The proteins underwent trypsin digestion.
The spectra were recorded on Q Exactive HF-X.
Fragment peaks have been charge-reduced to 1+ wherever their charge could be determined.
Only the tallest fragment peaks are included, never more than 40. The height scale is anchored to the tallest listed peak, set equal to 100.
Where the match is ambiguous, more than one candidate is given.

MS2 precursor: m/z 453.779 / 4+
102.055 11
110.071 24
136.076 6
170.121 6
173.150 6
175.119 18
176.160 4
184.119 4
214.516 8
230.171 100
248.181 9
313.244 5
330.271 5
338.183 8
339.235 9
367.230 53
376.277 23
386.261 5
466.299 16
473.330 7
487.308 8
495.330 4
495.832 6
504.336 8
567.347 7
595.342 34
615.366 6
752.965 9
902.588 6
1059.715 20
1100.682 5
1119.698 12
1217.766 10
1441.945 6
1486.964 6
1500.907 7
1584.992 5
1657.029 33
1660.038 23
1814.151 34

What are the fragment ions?
  376.28 y1
  504.34 y2
  495.33 y4 2+
  1217.77 y6
  367.23 b1
  184.12 b1 2+
  466.30 b2
  595.34 b3
  487.31 y2-NH3
  615.37 y3-NH3
  1100.68 y5-H2O
  339.24 a1
  567.35 a3
  102.06 immonium E
  110.07 immonium H
  230.17 whole tag

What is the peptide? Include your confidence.
#1 [+229.1629]-HVEVEK[+229.1629]QQK[+229.1629] (0.99)

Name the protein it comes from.
E3 SUMO-protein ligase ZNF451 (ZNF451, Q9Y4E5), residues 88 to 96.